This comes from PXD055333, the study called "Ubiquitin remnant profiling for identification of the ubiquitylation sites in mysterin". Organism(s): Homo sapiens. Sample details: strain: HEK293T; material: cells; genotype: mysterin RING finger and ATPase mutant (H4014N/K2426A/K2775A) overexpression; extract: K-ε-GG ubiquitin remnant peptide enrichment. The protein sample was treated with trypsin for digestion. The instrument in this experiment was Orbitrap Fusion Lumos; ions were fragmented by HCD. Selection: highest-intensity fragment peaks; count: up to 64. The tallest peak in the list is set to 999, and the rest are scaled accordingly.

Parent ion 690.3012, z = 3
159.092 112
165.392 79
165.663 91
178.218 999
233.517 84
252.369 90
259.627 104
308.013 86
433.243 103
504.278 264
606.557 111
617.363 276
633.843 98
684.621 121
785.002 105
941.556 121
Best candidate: K[+114.0429]C[+57.0215]DDDSETSNWIAANTK (60%)
Precursor neutral mass: 2067.882 Da
Peak annotations:
617.363	y6
504.278	y5
684.621	p-NH3 3+
159.092	W immonium
433.243	y4